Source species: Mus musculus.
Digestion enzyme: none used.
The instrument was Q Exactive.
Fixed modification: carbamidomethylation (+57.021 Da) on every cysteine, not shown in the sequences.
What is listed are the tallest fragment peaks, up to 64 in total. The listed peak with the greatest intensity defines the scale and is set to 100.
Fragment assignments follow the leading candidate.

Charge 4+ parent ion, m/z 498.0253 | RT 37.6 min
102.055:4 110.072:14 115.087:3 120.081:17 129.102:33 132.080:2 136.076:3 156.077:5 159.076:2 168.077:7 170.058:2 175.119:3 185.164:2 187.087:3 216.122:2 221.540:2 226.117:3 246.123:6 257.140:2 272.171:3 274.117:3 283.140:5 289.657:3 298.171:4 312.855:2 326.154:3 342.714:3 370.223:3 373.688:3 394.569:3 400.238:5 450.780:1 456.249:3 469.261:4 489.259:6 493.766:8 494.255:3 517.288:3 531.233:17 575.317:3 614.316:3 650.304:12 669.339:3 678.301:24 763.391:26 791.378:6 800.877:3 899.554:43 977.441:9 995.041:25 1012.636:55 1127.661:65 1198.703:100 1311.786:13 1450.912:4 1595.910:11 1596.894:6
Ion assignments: {"175.119": "y1", "272.171": "y2", "342.714": "y5^2+", "899.554": "y7", "1012.636": "y8", "1127.661": "y9", "1198.703": "y10", "400.238": "y10^3+", "1311.786": "y11", "1595.910": "y13", "531.233": "b5", "678.301": "b6", "791.378": "b7", "977.441": "b9", "650.304": "a6", "763.391": "a7", "493.766": "p-NH3^4+", "995.041": "p^2+", "226.117": "int(PQ)", "283.140": "int(GPQ)", "110.072": "H immonium", "120.081": "F immonium"}
Interpretation: [Gln->pyro-Glu]-QGPQHFIADLSKKQRPR (prob. 99%)
Mods: cyclisation to pyroglutamate on the N-terminus
Chemical formula: C88H141N29O24
Monoisotopic mass: 1988.0704 Da
Explained intensity: 76%
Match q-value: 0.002
Protein's organism: Mus musculus
Residues the ladder does not order: Q1-Q4, S11-K12, K13-R15